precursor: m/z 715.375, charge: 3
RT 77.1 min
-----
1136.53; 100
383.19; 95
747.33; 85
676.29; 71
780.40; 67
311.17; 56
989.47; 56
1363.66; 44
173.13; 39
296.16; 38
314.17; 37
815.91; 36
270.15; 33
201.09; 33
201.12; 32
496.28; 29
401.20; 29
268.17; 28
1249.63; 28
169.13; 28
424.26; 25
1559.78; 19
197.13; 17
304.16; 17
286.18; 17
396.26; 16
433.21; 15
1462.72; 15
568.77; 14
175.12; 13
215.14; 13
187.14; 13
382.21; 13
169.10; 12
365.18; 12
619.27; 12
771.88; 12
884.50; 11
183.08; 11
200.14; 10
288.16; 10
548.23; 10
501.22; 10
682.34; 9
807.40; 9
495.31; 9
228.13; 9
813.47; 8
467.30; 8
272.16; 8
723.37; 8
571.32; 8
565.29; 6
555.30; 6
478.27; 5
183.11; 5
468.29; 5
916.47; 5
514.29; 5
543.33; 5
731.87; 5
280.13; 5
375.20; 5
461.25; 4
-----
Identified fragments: 175.12 y1 +R, 304.16 y2 +E, 433.21 y3 +E, 548.23 y4 +D, 619.27 y5 +A, 676.29 y6 +G, 747.33 y7 +A, 989.47 y8 +K[+114.0429], 1136.53 y9 +F, 568.77 y9++, 1249.63 y10 +I, 1363.66 y11 +N, 682.34 y11++, 1462.72 y12 +V, 731.87 y12++, 1559.78 y13 +P, 780.40 y13++, 815.91 y14++ +A, 201.09 b2 +[+42.0106]-AS, 314.17 b3 +L, 401.20 b4 +S, 514.29 b5 +L, 771.88 y13-NH3++, 807.40 y14-NH3++, 183.08 b2-H2O, 296.16 b3-H2O, 383.19 b4-H2O, 496.28 b5-H2O, 286.18 a3, 169.10 int. AP, 169.13 int. PV-CO, 173.13 int. SL-CO, 183.11 int. SL-H2O, 197.13 int. PV, 200.14 int. NI-CO, 201.12 int. SL, 228.13 int. NI, 268.17 int. APV, 270.15 int. SLS-H2O, 272.16 int. SLA, 288.16 int. SLS, 311.17 int. PVN, 375.20 int. NIF, 382.21 int. APVN, 424.26 int. PVNI, 461.25 int. FK[+114.0429]A, 571.32 int. PVNIF, 813.47 int. PVNIFK[+114.0429]
Top hit: [+42.0106]-ASLSLAPVNIFK[+114.0429]AGADEER - 0.99
Mods: acetylation on the N-terminus and a diglycine remnant of ubiquitin on K12; Elemental formula: C93H150N26O32; Monoisotopic mass: 2143.0909 Da; Intensity explained: 90%; Protein: T-complex protein 1 subunit beta (CCT2, P78371); Residues: 2-20; Protein's organism: Homo sapiens; Precursor neutral mass: 2143.103 Da; Order not fixed by the main ion series: A1-S2

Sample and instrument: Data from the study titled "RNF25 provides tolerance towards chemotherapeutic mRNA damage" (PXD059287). Sample species: Homo sapiens. Conditions of this sample: strain: HAP1; material: cells; dose: 5 µM; time: 4 hours; extract: diGly (ubiquitin remnant) peptide enrichment. Digestion protease: trypsin. Data were collected with HCD fragmentation on Q Exactive Plus.